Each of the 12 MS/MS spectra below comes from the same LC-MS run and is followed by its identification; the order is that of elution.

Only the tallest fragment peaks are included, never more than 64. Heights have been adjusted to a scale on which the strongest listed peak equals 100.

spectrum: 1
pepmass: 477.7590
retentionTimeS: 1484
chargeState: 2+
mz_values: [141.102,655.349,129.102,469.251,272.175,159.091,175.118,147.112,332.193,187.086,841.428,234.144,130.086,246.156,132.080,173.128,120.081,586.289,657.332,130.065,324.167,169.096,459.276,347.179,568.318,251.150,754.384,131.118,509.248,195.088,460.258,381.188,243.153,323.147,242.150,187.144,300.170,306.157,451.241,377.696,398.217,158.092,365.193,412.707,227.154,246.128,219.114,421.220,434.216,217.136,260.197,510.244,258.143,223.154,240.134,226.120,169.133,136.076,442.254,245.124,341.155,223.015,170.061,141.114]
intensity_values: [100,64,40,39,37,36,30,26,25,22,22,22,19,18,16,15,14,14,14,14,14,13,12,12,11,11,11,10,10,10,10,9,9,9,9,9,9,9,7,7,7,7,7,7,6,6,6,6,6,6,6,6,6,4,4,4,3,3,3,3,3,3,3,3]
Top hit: LWSVHGQK
Confidence in the match: almost certain
Mods: none
Backbone bonds with an ion: 6 of 7
Species: Mus musculus
Fragment matches: 655.349: y6, 129.102: y1-H2O, 469.251: y4, 272.175: a2, 159.091: immonium W, 147.112: y1, 332.193: y3, 841.428: y7, 130.086: y1-NH3, 324.167: int SVH, 568.318: y5, 381.188: int SVHG, 323.147: int HGQ, 300.170: b2, 306.157: int SVH-H2O, 451.241: y4-H2O, 412.707: y7-NH3^2, 421.220: y7^2, 510.244: int WSVH, 258.143: y2-NH3

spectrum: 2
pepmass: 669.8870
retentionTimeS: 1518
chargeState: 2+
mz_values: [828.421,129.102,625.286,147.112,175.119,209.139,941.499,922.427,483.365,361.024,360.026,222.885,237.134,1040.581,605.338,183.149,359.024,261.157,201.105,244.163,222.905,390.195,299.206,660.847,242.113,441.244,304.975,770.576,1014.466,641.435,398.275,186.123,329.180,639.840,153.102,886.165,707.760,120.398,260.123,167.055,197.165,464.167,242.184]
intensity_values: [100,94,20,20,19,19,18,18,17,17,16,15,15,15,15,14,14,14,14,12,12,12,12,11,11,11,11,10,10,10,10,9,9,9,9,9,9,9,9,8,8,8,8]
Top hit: KAVVLPGGNATSPK
Confidence in the match: highly likely
Mods: none
Backbone bonds with an ion: 5 of 13
Species: Mus musculus
Fragment matches: 828.421: y9, 129.102: y1-H2O, 147.112: y1, 941.499: y10, 1040.581: y11, 244.163: y2, 299.206: b3, 242.113: int ATS-H2O, 398.275: b4, 260.123: int ATS

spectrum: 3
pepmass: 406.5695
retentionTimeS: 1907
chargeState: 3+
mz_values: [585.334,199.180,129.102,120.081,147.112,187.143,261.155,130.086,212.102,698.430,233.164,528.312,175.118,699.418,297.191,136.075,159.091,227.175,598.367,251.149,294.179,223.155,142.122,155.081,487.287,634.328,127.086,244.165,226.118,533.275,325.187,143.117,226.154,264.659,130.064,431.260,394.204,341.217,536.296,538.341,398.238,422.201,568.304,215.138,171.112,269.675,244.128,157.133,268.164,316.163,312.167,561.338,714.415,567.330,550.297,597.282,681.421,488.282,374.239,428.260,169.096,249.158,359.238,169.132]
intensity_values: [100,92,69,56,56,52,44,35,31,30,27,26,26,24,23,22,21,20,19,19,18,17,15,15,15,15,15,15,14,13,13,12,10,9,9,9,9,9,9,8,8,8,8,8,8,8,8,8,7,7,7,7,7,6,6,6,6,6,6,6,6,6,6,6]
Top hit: TIQGHGLLGPPK
Confidence in the match: highly likely
Mods: none
Backbone bonds with an ion: 6 of 11
Species: Mus musculus
Fragment matches: 129.102: y1-H2O, 147.112: y1, 187.143: a2, 130.086: y1-NH3, 244.165: y2, 325.187: b3-H2O, 226.154: y2-H2O, 341.217: y3, 536.296: b11^2, 398.238: y4, 215.138: b2, 171.112: y3^2, 681.421: y7

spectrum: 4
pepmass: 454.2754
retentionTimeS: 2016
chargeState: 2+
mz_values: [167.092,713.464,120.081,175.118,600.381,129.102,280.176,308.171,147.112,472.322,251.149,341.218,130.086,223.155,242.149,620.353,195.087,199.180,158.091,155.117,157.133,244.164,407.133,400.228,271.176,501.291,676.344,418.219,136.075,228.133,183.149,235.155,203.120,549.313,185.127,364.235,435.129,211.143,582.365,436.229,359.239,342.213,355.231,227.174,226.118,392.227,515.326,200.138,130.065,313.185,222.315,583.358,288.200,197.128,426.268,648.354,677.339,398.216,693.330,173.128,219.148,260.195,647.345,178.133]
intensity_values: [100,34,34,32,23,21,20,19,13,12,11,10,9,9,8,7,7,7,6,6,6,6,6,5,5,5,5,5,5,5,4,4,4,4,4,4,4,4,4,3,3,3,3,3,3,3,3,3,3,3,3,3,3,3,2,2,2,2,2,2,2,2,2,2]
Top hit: HLIHFLK
Confidence in the match: almost certain
Mods: none
Backbone bonds with an ion: 5 of 6
Species: Mus musculus
Fragment matches: 120.081: immonium F, 129.102: y1-H2O, 147.112: y1, 251.149: b2, 130.086: y1-NH3, 223.155: a2, 501.291: b4, 364.235: b3, 648.354: b5, 260.195: y2

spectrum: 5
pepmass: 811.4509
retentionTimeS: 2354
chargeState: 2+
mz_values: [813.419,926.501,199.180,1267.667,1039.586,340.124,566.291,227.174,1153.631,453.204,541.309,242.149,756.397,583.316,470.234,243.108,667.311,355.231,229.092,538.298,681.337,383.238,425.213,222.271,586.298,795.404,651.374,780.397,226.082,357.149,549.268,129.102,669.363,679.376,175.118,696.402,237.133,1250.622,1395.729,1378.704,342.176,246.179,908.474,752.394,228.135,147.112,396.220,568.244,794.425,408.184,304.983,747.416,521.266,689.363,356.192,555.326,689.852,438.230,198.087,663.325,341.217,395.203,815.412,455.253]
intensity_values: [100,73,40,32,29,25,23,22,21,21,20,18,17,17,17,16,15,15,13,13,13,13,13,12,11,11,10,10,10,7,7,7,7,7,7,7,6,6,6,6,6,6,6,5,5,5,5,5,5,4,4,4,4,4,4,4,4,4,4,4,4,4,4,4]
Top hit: ILQNNLLGSQGTHVK
Confidence in the match: almost certain
Mods: none
Backbone bonds with an ion: 12 of 14
Fragment matches: 813.419: y8, 926.501: y9, 199.180: a2, 1267.667: y12, 1039.586: y10, 566.291: b5-NH3, 227.174: b2, 1153.631: y11, 541.309: y5, 242.149: int LQ, 756.397: y7, 583.316: b5, 470.234: int LQNN, 243.108: int QN, 355.231: b3, 229.092: int NN, 383.238: y3, 795.404: y8-H2O, 357.149: int QNN, 129.102: y1-H2O, 669.363: y6, 679.376: b6-NH3, 696.402: b6, 237.133: int HV, 1395.729: y13, 1378.704: y13-NH3, 342.176: int NNL, 246.179: y2, 228.135: int NL, 147.112: y1, 689.363: y13-H2O^2, 356.192: int LQN, 555.326: a5, 689.852: y13-NH3^2, 341.217: int NLL, 395.203: int GTHV

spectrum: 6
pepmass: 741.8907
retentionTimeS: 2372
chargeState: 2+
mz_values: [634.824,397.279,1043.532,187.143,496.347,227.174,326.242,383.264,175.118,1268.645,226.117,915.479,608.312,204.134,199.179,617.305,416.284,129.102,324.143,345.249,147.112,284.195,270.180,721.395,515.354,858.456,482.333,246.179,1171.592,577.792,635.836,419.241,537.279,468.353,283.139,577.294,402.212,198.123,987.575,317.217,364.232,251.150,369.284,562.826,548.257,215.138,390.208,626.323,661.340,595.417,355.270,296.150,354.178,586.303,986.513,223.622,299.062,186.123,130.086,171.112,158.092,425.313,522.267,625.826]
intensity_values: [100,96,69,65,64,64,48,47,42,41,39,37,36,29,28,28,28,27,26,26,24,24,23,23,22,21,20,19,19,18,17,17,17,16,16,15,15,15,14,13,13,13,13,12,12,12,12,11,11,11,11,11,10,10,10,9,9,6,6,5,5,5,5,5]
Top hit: TLPQGAGHLAFSQR
Confidence in the match: almost certain
Mods: none
Backbone bonds with an ion: 11 of 13
Species: Mus musculus
Fragment matches: 634.824: y12^2, 1043.532: y10, 187.143: a2, 175.118: y1, 1268.645: y12, 915.479: y8, 608.312: y5, 284.195: a3, 721.395: y6, 858.456: y7, 1171.592: y11, 577.792: y11-NH3^2, 537.279: y4, 283.139: int PQG, 577.294: y11-H2O^2, 548.257: int PQGAGH, 215.138: b2, 390.208: y3, 354.178: int PQGA, 586.303: y11^2, 986.513: y9, 158.092: y1-NH3, 522.267: y10^2, 625.826: y12-H2O^2

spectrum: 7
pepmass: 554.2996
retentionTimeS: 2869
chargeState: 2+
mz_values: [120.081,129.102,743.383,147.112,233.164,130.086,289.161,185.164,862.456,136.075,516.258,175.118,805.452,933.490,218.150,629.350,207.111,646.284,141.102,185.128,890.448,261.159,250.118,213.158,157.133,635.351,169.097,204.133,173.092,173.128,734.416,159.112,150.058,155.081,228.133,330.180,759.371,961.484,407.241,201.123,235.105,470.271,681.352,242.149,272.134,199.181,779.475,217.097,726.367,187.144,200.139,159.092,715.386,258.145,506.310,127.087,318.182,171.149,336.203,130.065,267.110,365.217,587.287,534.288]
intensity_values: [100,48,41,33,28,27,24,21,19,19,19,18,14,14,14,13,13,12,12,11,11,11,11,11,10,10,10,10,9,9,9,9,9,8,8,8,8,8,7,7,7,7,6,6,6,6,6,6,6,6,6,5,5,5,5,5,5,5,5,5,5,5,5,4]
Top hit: RDMILNFAK
Confidence in the match: almost certain
Mods: none
Backbone bonds with an ion: 5 of 8
Fragment matches: 120.081: immonium F, 129.102: y1-H2O, 743.383: b6, 147.112: y1, 130.086: y1-NH3, 862.456: a7, 516.258: b4, 933.490: y8-H2O, 218.150: y2, 890.448: b7, 250.118: b4-NH3^2, 961.484: b8, 201.123: y2-NH3, 272.134: b2, 200.139: y2-H2O, 715.386: a6, 365.217: y3

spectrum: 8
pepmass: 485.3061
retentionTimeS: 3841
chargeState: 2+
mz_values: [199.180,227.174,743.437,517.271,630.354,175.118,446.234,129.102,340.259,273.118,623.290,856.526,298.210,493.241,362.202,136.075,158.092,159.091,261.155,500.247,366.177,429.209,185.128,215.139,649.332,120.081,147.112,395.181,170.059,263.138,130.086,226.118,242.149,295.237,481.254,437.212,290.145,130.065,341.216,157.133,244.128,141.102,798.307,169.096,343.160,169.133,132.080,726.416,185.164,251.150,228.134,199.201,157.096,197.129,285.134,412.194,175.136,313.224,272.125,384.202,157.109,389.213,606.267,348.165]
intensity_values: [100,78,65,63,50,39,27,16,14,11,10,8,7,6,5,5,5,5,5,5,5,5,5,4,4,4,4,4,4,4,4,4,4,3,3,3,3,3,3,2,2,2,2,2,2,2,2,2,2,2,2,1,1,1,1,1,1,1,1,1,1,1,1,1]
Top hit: LLLLAGVDR
Confidence in the match: almost certain
Mods: none
Backbone bonds with an ion: 8 of 8
Species: Mus musculus
Fragment matches: 199.180: a2, 227.174: b2, 743.437: y7, 517.271: y5, 630.354: y6, 175.118: y1, 446.234: y4, 129.102: int GV-CO, 340.259: b3, 273.118: y2-NH3, 856.526: y8, 298.210: int LLA, 158.092: y1-NH3, 500.247: y5-NH3, 429.209: y4-NH3, 185.128: int LA, 242.149: int LAG, 290.145: y2, 341.216: int LAGV, 157.133: int LA-CO, 343.160: int AGVD, 726.416: y7-NH3, 228.134: int AGV, 157.096: int GV, 272.125: int GVD, 157.109: y1-H2O, 389.213: y3

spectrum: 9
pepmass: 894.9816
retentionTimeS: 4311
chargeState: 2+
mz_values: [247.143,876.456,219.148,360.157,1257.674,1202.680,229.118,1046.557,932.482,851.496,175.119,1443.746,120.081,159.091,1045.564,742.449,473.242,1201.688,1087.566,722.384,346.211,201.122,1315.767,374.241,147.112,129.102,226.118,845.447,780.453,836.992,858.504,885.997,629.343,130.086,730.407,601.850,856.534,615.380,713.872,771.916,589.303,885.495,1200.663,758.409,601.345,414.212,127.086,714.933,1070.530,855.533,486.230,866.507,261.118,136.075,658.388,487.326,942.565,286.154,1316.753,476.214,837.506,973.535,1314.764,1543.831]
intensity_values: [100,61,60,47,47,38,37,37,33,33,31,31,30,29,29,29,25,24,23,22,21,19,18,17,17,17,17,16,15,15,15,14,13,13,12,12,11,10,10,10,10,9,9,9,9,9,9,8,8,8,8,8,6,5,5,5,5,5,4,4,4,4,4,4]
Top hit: VFVWGLNDKDQLGGLK
Confidence in the match: almost certain
Mods: none
Backbone bonds with an ion: 13 of 15
Fragment matches: 247.143: b2, 219.148: a2, 1257.674: y12, 1443.746: y13, 120.081: immonium F, 159.091: immonium W, 1087.566: y10, 722.384: y13^2, 346.211: b3, 374.241: y4, 147.112: y1, 129.102: y1-H2O, 845.447: y15^2, 858.504: y8, 629.343: y12^2, 130.086: y1-NH3, 730.407: y7, 615.380: y6, 713.872: y13-NH3^2, 771.916: y14^2, 589.303: b5, 1200.663: y11, 1070.530: y10-NH3, 487.326: y5, 286.154: int VW, 973.535: y9

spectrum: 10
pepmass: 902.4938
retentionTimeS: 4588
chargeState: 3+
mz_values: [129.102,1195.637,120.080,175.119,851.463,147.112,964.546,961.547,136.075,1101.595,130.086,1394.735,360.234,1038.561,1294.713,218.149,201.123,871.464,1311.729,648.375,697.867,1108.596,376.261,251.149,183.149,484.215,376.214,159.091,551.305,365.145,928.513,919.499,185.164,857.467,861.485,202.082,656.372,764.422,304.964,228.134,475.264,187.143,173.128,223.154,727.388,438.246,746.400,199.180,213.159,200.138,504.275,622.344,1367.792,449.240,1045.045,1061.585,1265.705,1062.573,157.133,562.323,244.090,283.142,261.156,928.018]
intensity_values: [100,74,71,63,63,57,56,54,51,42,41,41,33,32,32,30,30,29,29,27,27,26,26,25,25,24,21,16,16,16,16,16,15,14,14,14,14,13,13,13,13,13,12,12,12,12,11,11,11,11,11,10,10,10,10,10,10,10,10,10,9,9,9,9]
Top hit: RPPSPIKFDLNEPLHLSFLQSAAK
Confidence in the match: almost certain
Mods: none
Backbone bonds with an ion: 15 of 23
Species: Mus musculus
Fragment matches: 129.102: y1-H2O, 120.080: immonium F, 851.463: y8, 147.112: y1, 964.546: y9, 1101.595: y10, 130.086: y1-NH3, 1394.735: b12, 1038.561: b9, 1294.713: y12-NH3, 218.149: y2, 201.123: y2-NH3, 871.464: b15^2, 1311.729: y12, 648.375: b6, 697.867: b12^2, 251.149: int LH, 376.214: y4, 551.305: y10^2, 928.513: b16^2 M+1, 919.499: b16-NH3^2, 656.372: y12^2, 764.422: y7, 228.134: int LN, 223.154: int LH-CO, 438.246: b4, 746.400: b13^2, 200.138: y2-H2O, 504.275: y5, 1045.045: b18^2, 1265.705: b11, 244.090: int NE, 928.018: b16^2

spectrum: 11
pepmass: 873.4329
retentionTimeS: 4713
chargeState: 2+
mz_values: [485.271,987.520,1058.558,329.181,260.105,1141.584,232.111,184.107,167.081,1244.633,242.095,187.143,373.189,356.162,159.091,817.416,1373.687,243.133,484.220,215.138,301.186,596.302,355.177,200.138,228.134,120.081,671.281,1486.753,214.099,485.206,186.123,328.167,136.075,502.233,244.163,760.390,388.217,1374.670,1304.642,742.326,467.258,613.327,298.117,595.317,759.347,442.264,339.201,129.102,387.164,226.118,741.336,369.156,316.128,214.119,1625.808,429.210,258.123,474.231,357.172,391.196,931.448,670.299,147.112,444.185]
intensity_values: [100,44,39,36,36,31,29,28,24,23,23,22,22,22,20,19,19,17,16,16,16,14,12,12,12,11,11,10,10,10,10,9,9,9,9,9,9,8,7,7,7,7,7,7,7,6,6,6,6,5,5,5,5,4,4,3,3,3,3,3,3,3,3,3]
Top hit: QMIEWALGGFQPSGPK
Confidence in the match: almost certain
Mods: none
Backbone bonds with an ion: 13 of 15
Species: Mus musculus
Fragment matches: 485.271: y5, 987.520: y10, 1058.558: y11, 260.105: b2, 232.111: a2, 1244.633: y12, 242.095: b2-H2O, 373.189: b3, 356.162: b3-NH3, 159.091: immonium W, 817.416: y8, 1373.687: y13, 243.133: int IE, 484.220: b4-H2O, 215.138: int IE-CO, 301.186: y3, 596.302: y6-NH3, 355.177: b3-H2O, 228.134: int LGG, 120.081: immonium F, 671.281: b5-NH3, 1486.753: y14, 485.206: b4-NH3, 502.233: b4, 244.163: y2, 760.390: y7, 388.217: y4, 742.326: b6-NH3, 467.258: y5-H2O, 613.327: y6, 298.117: int EW-H2O, 595.317: y6-H2O, 759.347: b6, 129.102: y1-H2O, 387.164: int EWA, 226.118: int QP, 741.336: b6-H2O, 369.156: int EWA-H2O, 316.128: int EW, 429.210: y9-NH3^2, 258.123: int WA, 670.299: b5-H2O, 147.112: y1

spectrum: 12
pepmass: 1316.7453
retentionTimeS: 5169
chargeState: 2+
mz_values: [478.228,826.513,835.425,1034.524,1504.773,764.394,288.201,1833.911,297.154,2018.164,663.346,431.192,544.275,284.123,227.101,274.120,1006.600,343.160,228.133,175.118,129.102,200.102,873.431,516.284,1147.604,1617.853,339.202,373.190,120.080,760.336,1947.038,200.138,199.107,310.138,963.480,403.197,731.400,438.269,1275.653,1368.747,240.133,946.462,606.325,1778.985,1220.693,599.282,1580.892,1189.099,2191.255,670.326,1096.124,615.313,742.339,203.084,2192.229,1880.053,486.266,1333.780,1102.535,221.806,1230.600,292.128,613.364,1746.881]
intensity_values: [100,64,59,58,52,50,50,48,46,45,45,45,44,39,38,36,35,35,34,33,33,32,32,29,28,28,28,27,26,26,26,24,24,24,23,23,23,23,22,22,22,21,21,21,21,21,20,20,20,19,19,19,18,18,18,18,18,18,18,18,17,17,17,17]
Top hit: AMAVLEPLQVVITNFPAPKPLDIR
Confidence in the match: highly likely
Mods: none
Backbone bonds with an ion: 11 of 23
Species: Mus musculus
Fragment matches: 288.201: y2, 2018.164: y18, 274.120: b3, 1006.600: y9, 175.118: y1, 339.202: int PLQ, 373.190: b4, 120.080: immonium F, 438.269: int PLQV, 1368.747: y12, 1220.693: b23-H2O^2, 1580.892: y14, 615.313: b6, 203.084: b2, 486.266: b5, 613.364: y5

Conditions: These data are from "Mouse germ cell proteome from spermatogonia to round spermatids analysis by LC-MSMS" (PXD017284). The sample under study is from Mus musculus. The sample: material: male germ cells; fraction: fraction 5. The digest was prepared with trypsin. MS2 spectra: HCD, acquired on Q Exactive HF.